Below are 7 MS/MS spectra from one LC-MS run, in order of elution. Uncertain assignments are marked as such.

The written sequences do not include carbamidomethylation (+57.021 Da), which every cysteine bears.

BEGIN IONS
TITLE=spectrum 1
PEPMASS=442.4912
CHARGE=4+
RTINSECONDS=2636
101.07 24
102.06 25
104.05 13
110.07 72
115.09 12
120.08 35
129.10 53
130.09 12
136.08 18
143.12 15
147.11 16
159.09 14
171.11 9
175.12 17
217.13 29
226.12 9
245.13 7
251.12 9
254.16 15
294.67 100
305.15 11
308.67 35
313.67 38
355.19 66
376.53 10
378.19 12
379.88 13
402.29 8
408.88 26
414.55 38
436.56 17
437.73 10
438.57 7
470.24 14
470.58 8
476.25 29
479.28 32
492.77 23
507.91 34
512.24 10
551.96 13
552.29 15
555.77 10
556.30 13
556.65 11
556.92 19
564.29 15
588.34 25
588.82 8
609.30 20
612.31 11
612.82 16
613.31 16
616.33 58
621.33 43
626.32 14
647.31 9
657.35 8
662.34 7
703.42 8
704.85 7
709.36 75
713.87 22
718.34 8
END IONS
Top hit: IGAVP[Oxidation]HGLSTDSDVVKR
Estimated confidence: uncertain
Also possible: IGAVPH[Oxidation]GLSTDSDVVKR - outside chance
Precursor neutral mass: 1765.936 Da
Fragment assignments under the best match: 110.07 (imm H) | 143.12 (a2) | 171.11 (b2) | 175.12 (y1) | 402.29 (y3) | 438.57 (y12³⁺) | 476.25 (y13³⁺) | 551.96 (y16³⁺) | 552.29 (y16³⁺ iso1) | 588.82 (y11²⁺) | 657.35 (y12²⁺) | 703.42 (y6) | 713.87 (y13²⁺)

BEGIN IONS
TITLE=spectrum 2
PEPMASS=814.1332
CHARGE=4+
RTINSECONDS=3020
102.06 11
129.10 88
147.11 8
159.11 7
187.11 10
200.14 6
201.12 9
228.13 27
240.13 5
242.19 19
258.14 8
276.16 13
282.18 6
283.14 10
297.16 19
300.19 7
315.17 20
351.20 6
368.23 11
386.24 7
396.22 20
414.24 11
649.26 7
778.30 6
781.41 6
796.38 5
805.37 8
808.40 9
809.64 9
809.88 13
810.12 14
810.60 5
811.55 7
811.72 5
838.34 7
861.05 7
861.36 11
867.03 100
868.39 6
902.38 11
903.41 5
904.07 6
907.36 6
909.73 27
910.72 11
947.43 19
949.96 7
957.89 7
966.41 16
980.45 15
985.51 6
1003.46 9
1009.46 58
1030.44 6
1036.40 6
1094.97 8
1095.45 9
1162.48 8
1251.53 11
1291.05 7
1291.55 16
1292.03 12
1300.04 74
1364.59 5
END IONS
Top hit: GGLSVIKPPTDEQQQRPQEEEEEEEDEK
Estimated confidence: secure
Also possible: -
Calculated monoisotopic mass: 3252.4906 Da
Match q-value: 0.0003
Precursor neutral mass: 3252.504 Da
Order not fixed by the main ion series: G1-L3, P9-D11, R16-E20, E24-D26
Fragment assignments: 102.06 (imm E) | 129.10 (y1-H2O) | 147.11 (y1) | 159.11 (int(SV-CO)) | 187.11 (int(SV)) | 200.14 (a3) | 201.12 (int(LS)) | 228.13 (b3) | 242.19 (int(IK)) | 258.14 (y2-H2O) | 276.16 (y2) | 282.18 (int(LSV-H2O)) | 297.16 (b4-H2O) | 300.19 (int(LSV)) | 315.17 (b4) | 368.23 (b8-NH3²⁺) | 386.24 (a5) | 396.22 (b5-H2O) | 414.24 (b5) | 649.26 (y5) | 778.30 (y6) | 781.41 (b15-NH3²⁺) | 809.64 (parent-H2O⁴⁺) | 809.88 (parent-NH3⁴⁺) | 810.12 (parent-NH3⁴⁺ iso1) | 838.34 (y13²⁺) | 867.03 (y21³⁺) | 902.38 (y14²⁺) | 907.36 (y7) | 909.73 (y22³⁺) | 947.43 (y23³⁺) | 957.89 (y15-NH3²⁺) | 966.41 (y15²⁺) | 980.45 (y24³⁺) | 1009.46 (y25³⁺) | 1030.44 (y16²⁺) | 1036.40 (y8) | 1094.97 (y17²⁺) | 1251.53 (y20²⁺) | 1291.05 (y21-H2O²⁺) | 1291.55 (y21-NH3²⁺) | 1300.04 (y21²⁺)

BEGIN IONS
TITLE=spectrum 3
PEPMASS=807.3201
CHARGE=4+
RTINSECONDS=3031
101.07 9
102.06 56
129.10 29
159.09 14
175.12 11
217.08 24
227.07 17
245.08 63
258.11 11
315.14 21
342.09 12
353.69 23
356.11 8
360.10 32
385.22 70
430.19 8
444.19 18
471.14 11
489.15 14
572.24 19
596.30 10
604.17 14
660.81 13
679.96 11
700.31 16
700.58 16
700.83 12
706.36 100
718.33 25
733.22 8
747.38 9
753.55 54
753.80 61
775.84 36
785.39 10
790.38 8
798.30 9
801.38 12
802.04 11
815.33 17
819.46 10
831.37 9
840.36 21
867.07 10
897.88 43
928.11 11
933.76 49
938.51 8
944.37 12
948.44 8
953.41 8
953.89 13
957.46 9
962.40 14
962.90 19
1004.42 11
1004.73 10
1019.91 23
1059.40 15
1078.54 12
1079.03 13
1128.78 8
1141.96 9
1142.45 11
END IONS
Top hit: WQEQQDEDEDEDEDDEDEQIPSHPP[Oxidation]R
Estimated confidence: outside chance
Also possible: WQEQQDEDEDEDEDDEDEQIPSHP[Oxidation]PR - outside chance
Precursor neutral mass: 3225.251 Da
Fragment assignments under the best match: 101.07 (imm Q) | 102.06 (imm E) | 159.09 (imm W) | 175.12 (y1) | 217.08 (int(DE-CO)) | 227.07 (int(DE-H2O)) | 245.08 (int(DE)) | 258.11 (int(QE)) | 315.14 (b2) | 342.09 (int(DED-H2O)) | 353.69 (y6²⁺) | 360.10 (int(DED)) | 385.22 (y3) | 444.19 (b3) | 489.15 (int(DEDE)) | 572.24 (b4) | 596.30 (y10²⁺) | 660.81 (y11²⁺) | 700.31 (b5) | 706.36 (y6) | 718.33 (y12²⁺) | 775.84 (y13²⁺) | 798.30 (b6-NH3) | 815.33 (b6) | 840.36 (y14²⁺) | 897.88 (y15²⁺) | 944.37 (b7) | 953.89 (y16-NH3²⁺) | 962.40 (y16²⁺) | 962.90 (y16²⁺ iso1) | 1019.91 (y17²⁺) | 1059.40 (b8)

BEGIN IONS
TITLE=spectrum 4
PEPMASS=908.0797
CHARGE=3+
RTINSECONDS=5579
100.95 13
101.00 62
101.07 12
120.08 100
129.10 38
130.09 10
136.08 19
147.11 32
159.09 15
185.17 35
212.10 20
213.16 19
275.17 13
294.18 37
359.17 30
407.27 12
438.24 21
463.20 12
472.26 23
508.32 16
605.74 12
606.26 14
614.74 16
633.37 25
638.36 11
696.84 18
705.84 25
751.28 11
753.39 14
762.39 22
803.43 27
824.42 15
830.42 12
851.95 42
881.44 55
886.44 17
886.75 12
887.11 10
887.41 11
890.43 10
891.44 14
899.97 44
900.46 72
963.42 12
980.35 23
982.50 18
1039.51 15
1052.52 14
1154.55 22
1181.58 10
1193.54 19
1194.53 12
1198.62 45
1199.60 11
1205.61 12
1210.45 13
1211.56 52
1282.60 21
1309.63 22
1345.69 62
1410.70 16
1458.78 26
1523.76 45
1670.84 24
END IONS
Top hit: VIPSFMCQGGDFTAGN[Deamidated]GTGGESIYGAK
Estimated confidence: probable
Also possible: -
Calculated monoisotopic mass: 2721.2051 Da
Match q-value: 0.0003
Precursor neutral mass: 2721.217 Da
Order not fixed by the main ion series: V1-I2, P3-T13, G17-T18, G20-E21, S22-I23, G25-A26
Fragment assignments: 101.07 (imm Q) | 120.08 (imm F) | 129.10 (y1-H2O) | 130.09 (y1-NH3) | 136.08 (imm Y) | 147.11 (y1) | 185.17 (a2) | 213.16 (b2) | 275.17 (y3) | 438.24 (y4) | 463.20 (int(PSFM)) | 638.36 (y6) | 824.42 (y8) | 881.44 (y9) | 1039.51 (y11) | 1154.55 (y12) | 1193.54 (y13-H2O) | 1194.53 (y13-NH3) | 1211.56 (y13) | 1282.60 (y14)

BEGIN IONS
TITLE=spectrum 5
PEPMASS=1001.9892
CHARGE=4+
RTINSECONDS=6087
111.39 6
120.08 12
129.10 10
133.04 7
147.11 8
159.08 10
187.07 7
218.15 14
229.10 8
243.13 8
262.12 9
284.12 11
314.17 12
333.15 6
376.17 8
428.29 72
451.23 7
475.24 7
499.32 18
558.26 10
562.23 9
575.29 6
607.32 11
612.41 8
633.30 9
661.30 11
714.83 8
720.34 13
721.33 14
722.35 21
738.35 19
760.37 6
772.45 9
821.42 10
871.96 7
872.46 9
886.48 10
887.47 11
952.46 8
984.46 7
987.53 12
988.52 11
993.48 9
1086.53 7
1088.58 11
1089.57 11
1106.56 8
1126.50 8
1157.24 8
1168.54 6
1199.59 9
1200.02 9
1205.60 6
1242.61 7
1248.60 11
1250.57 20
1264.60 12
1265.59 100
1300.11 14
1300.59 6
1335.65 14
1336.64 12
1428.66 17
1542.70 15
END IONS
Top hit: DAPMFVVGVNEHEYKPELDIISNASCTTNCLAPLAK selected as M+1
Estimated confidence: uncertain
Also possible: DAPMFVVGVN[Deamidated]EHEYKPELDIISNASCTTNCLAPLAK - outside chance; DAPMFVVGVNEHEYKPELDIISN[Deamidated]ASCTTNCLAPLAK - outside chance
Precursor neutral mass: 4003.928 Da (M+1 peak)
Fragment assignments under the best match: 120.08 (imm F) | 129.10 (y1-H2O) | 133.04 (imm C(cam)) | 147.11 (y1) | 159.08 (a2) | 187.07 (b2) | 218.15 (y2) | 284.12 (b3) | 376.17 (int(PMF)) | 428.29 (y4) | 475.24 (int(PMFV)) | 499.32 (y5) | 562.23 (b5) | 612.41 (y6) | 661.30 (b6) | 760.37 (b7) | 772.45 (y7) | 886.48 (y8) | 987.53 (y9) | 1088.58 (y10) | 1242.61 (b22²⁺) | 1248.60 (y11) | 1335.65 (y12)

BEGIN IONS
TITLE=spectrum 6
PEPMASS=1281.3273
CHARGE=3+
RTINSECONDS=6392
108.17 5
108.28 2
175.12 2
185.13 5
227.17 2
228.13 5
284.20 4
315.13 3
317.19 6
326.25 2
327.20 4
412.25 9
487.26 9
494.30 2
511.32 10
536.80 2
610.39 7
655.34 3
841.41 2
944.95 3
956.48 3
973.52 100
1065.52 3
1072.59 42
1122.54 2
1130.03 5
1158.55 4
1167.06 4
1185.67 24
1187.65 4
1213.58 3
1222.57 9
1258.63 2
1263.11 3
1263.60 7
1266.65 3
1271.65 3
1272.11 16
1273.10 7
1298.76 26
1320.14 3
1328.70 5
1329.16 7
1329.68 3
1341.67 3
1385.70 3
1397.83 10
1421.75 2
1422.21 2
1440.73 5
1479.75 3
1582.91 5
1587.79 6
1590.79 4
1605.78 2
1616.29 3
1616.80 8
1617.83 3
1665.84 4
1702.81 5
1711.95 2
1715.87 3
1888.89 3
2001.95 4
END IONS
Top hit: ALVQVVNCN[Deamidated]GERVFDGELQEGQVLIVPQNFAVAAR selected as M+1
Estimated confidence: probable
Also possible: -
Calculated monoisotopic mass: 3839.9629 Da
Precursor neutral mass: 3840.960 Da (M+1 peak)
Order not fixed by the main ion series: A1-L2, N7-N9, G10-E11, G16-E17, P27-V32
Fragment assignments: 175.12 (y1) | 185.13 (b2) | 227.17 (int(LI)) | 228.13 (int(VQ)) | 284.20 (b3) | 315.13 (int(QEG)) | 317.19 (y3) | 326.25 (int(VLI)) | 327.20 (int(VQV)) | 412.25 (b4) | 487.26 (y9²⁺) | 494.30 (b5-NH3) | 511.32 (b5) | 536.80 (y10²⁺) | 610.39 (b6) | 944.95 (b17²⁺) | 956.48 (y9-NH3) | 973.52 (y9) | 1065.52 (b19²⁺) | 1072.59 (y10) | 1130.03 (b20²⁺) | 1158.55 (b21²⁺) | 1185.67 (y11) | 1213.58 (b22-H2O²⁺) | 1222.57 (b22²⁺) | 1263.11 (b23-H2O²⁺) | 1263.60 (b23-NH3²⁺) | 1272.11 (b23²⁺) | 1298.76 (y12) | 1320.14 (b24-NH3²⁺) | 1328.70 (y24²⁺) | 1341.67 (b12) | 1397.83 (y13) | 1421.75 (y26²⁺) | 1440.73 (b13) | 1582.91 (y15) | 1587.79 (b14) | 1616.29 (y29²⁺) | 1616.80 (y29²⁺ iso1) | 1665.84 (y30²⁺) | 1702.81 (b15) | 1711.95 (y16) | 1888.89 (b17) | 2001.95 (b18)

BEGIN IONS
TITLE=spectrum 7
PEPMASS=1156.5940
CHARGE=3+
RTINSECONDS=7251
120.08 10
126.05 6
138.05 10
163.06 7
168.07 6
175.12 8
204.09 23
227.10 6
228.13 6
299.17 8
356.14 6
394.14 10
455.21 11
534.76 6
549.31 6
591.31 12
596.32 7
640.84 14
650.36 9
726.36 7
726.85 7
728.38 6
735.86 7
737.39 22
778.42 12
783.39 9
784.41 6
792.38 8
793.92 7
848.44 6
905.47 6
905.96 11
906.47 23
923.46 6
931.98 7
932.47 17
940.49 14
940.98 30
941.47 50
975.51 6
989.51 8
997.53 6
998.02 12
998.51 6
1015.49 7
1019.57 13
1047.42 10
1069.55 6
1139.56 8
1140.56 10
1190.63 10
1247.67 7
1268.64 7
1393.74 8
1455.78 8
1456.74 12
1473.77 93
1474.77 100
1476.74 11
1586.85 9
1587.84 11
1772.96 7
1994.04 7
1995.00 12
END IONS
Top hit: TNDRPSIGN[Deamidated]LAGAN[Deamidated]SLLNALPEEVIQQTFNLR
Estimated confidence: uncertain
Also possible: TN[Deamidated]DRPSIGNLAGAN[Deamidated]SLLNALPEEVIQQTFNLR - outside chance; TNDRPSIGN[Deamidated]LAGANSLLN[Deamidated]ALPEEVIQQTFNLR - outside chance; TN[Deamidated]DRPSIGNLAGANSLLN[Deamidated]ALPEEVIQQTFNLR - outside chance
Precursor neutral mass: 3466.760 Da
Fragment assignments under the best match: 120.08 (imm F) | 175.12 (y1) | 227.10 (int(PE)) | 228.13 (int(LN)) | 299.17 (int(LNA)) | 356.14 (int(PEE)) | 455.21 (int(PEEV)) | 549.31 (y4) | 650.36 (y5) | 726.85 (b15-H2O²⁺) | 728.38 (y12-H2O²⁺) | 735.86 (b15²⁺) | 737.39 (y12²⁺) | 778.42 (y6) | 783.39 (b16-H2O²⁺) | 784.41 (b7) | 792.38 (b16²⁺) | 793.92 (y13²⁺) | 905.96 (b18²⁺) | 906.47 (y7) | 932.47 (b19-H2O²⁺) | 941.47 (b19²⁺) | 989.51 (b20-NH3²⁺) | 998.02 (b20²⁺) | 1019.57 (y8) | 1069.55 (b10) | 1140.56 (b11) | 1247.67 (y10) | 1268.64 (b13) | 1455.78 (y12-H2O) | 1456.74 (y12-NH3) | 1473.77 (y12) | 1474.77 (y12 iso1) | 1586.85 (y13) | 1587.84 (y13 iso1) | 1995.00 (b20)

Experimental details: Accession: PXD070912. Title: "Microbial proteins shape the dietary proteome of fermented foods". Sample conditions: material: tempeh; extract: SDS lysate, S-Trap tryptic peptides. Digestion enzyme: trypsin. The mass spectrometer used was Orbitrap Exploris 480, with HCD as the fragmentation method.